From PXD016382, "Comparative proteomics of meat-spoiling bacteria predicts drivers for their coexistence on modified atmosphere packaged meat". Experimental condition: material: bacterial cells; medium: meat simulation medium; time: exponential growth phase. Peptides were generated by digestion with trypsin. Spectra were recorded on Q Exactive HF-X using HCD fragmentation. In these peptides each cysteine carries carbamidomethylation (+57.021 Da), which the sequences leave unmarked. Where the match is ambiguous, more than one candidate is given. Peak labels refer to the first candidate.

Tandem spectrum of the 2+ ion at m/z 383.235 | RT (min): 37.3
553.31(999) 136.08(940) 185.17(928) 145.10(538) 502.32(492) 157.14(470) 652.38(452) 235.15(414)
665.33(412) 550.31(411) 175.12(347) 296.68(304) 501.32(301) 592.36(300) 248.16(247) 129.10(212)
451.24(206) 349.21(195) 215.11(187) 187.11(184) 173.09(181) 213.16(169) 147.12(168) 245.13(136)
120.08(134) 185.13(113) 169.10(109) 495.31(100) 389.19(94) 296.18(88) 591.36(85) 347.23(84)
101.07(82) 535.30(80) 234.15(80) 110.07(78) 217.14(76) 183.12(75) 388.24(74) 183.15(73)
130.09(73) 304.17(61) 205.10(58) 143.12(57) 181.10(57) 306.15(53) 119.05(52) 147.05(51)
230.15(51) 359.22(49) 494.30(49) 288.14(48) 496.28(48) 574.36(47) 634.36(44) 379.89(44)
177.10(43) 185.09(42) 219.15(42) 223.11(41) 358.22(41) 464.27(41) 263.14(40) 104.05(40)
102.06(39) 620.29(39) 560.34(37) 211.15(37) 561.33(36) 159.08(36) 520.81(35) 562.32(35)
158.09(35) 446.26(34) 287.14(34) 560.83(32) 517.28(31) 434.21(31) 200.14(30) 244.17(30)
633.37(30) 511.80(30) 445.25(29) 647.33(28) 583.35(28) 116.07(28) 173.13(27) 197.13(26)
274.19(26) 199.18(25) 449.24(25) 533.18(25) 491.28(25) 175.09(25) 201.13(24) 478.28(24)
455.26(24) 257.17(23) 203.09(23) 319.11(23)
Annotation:
* 147.12 = y1 +K
* 248.16 = y2 +T
* 349.21 = y3 +T
* 496.28 = y4 +F
* 553.31 = y5 +G
* 652.38 = y6 +V
* 213.16 = b2 +IV
* 129.10 = y1-H2O
* 130.09 = y1-NH3
* 230.15 = y2-H2O
* 478.28 = y4-H2O
* 535.30 = y5-H2O
* 634.36 = y6-H2O
* 185.17 = a2
* 288.14 = int(GFT-H2O)
* 304.17 = int(VGF)
* 306.15 = int(GFT)
* 120.08 = imm(F)
Putative peptide: IVGFTTK [99%]
Chemical formula: C36H60N8O10 | Explained intensity: 31% | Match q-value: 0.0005 | From protein: Putative hemin transport system permease protein HrtB (BTBSAS_210012, A0A1D2KDE2) | Location: 161-167 | Residues the ladder does not order: none